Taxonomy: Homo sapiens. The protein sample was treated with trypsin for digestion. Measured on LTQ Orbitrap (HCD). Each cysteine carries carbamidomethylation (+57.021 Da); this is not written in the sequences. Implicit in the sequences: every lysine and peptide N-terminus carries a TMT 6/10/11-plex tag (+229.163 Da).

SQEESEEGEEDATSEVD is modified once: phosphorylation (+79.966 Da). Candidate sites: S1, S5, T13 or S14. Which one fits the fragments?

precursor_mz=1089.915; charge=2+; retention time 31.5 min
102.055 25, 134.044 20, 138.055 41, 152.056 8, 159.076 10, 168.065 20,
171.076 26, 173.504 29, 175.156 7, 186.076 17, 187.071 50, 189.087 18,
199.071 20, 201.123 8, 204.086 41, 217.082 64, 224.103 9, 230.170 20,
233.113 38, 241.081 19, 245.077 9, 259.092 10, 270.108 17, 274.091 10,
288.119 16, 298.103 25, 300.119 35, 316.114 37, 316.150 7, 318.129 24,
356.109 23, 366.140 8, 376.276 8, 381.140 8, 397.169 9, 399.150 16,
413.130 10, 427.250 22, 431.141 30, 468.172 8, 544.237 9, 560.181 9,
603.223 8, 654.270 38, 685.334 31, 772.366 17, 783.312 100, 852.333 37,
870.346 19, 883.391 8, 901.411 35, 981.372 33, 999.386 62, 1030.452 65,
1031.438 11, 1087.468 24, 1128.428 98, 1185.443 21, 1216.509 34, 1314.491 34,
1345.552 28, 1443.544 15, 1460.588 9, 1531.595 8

Modified at S1: S(+79.97)QEESEEGEEDATSEVD. Agreement with b1 at 397.169, b3 at 654.270 and b4 at 783.312 is found for S1 but not for S5. Compatible with b4 at 783.312, b6 at 999.386 and b7 at 1128.428: S1. Not compatible: T13. The fragment evidence, b4 at 783.312, b6 at 999.386 and b7 at 1128.428, agrees with S1 but not with S14.

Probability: 99%
Annotation: immonium E = 102.055; y1 = 134.044; int(EG-CO) = 159.076; int(TS-H2O) = 171.076; int(EG) = 187.071; int(TS) = 189.087; int(ES-H2O) = 199.071; int(ES) = 217.082; tag ion = 230.170; y2 = 233.113; int(EE-H2O) = 241.081; int(ED) = 245.077; int(EE) = 259.092; int(DAT-H2O) = 270.108; int(DAT) = 288.119; int(EEG-H2O) = 298.103; int(TSE-H2O) = 300.119; int(EEG) = 316.114; int(SEV) = 316.150; int(TSE) = 318.129; b1 = 397.169; b2-H3PO4 = 427.250; int(GEED) = 431.141; b3 = 654.270; b4-H3PO4 = 685.334; b5-H3PO4 = 772.366; b4 = 783.312; b5-H2O = 852.333; b5 = 870.346; b6-H3PO4 = 901.411; b6-H2O = 981.372; b6 = 999.386; b7-H3PO4 = 1030.452; b8-H3PO4 = 1087.468; b7 = 1128.428; b8 = 1185.443; b9-H3PO4 = 1216.509; b9 = 1314.491; b10-H3PO4 = 1345.552; b10 = 1443.544; b11-H3PO4 = 1460.588